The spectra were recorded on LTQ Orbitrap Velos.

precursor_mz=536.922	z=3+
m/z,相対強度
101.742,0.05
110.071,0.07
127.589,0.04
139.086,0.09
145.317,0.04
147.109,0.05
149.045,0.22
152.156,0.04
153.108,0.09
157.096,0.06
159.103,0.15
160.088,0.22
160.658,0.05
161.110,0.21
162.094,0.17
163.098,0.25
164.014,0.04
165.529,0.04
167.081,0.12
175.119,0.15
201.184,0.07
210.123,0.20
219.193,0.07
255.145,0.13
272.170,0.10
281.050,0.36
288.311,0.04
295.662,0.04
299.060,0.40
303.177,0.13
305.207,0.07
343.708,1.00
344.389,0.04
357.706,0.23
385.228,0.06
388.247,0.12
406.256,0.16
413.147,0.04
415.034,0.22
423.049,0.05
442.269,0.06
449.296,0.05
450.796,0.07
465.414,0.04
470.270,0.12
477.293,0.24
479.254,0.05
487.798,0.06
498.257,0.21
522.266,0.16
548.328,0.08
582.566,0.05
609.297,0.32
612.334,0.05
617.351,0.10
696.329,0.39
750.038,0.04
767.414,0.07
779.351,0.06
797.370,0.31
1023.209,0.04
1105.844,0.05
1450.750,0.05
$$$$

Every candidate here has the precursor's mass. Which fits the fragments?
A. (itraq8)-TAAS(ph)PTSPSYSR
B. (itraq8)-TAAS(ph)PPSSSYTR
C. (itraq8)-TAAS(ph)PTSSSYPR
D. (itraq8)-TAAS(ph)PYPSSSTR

Chosen: C ((itraq8)-TAAS(ph)PTSSSYPR). In terms of matched b and y ions, the counts are 7 for A, 5 for B, 9 for C and 5 for D.

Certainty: 99%
Explained peaks:
  175.119 y(1)
  255.145 y(2)-NH3
  272.170 y(2)
  305.207 whole tag
  406.256 b(1)
  449.296 a(2)
  477.293 b(2)
  522.266 y(4)
  548.328 b(3)
  609.297 y(5)
  617.351 b(4)-H3PO4
  696.329 y(6)
  779.351 y(7)-H2O
  797.370 y(7)